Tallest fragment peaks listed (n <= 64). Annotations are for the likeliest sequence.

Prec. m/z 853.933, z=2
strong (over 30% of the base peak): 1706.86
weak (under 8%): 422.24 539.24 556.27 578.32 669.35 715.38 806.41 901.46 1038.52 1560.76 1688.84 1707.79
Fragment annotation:
y3 422.24
b6-NH3 539.24
b6 556.27
y5 578.32
b7 669.35
y6 715.38
b8 806.41
y7 901.46
y8 1038.52
b14 1560.76
p 1706.86
Best hit: AGNELAIHWHGVFQK
Estimated confidence: good
Modified residues: none; Molecular formula: C79H115N23O20; Intensity explained: 94%; Cleavages seen: 7 of 14; Source protein: Laccase BP76 (A0A0S3AND7); Residues: 131-145; Order not shown by the fragments: A1-A6, G11-V12, F13-Q14

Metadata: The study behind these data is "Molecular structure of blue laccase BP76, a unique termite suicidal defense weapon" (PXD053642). The sample under study is from Neocapritermes taracua. The digesting enzyme was trypsin. Instrument of acquisition: timsTOF SCP.